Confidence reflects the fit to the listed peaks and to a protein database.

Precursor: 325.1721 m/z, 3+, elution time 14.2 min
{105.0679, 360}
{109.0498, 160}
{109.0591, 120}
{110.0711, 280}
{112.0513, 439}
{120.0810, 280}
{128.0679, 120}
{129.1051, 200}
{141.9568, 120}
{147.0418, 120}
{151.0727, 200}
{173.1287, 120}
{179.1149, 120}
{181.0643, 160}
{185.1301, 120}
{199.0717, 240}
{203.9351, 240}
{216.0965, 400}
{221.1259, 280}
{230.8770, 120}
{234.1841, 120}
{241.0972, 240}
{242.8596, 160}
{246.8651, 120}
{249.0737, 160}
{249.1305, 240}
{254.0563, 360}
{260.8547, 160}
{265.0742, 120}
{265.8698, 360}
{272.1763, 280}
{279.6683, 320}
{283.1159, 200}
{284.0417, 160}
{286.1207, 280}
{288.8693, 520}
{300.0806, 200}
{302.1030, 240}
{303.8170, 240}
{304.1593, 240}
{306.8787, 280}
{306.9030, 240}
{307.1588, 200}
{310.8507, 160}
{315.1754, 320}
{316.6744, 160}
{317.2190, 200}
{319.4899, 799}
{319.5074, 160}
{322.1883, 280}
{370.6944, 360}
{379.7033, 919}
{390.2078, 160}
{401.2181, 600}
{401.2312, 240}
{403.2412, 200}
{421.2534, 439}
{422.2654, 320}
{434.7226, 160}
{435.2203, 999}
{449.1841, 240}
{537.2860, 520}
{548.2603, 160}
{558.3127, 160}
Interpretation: SQEAHVFR (confidence 90%)
Mods: none
Precursor error: +17.2 ppm
Intensity explained: 34%
Bond coverage: 5 of 7
Precursor neutral mass: 972.494 Da
Peak identities: 322.1883 y2+, 421.2534 y3+, 558.3127 y4+, 315.1754 y5++, 379.7033 y6++, 216.0965 b2+, 403.2412 y3-H2O+, 370.6944 y6-H2O++, 434.7226 y7-H2O++, 435.2203 y7-NH3++, 199.0717 b2-NH3+, 319.4899 parent-NH3+++, 110.0711 imm H, 120.0810 imm F

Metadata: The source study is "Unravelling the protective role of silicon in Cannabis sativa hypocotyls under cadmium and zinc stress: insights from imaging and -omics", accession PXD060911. In terms of species, the sample is from Cannabis sativa. The sample: material: hypocotyl; treatment: cadmium + silicon. Proteins were digested with trypsin. Instrument: TripleTOF 6600, CID.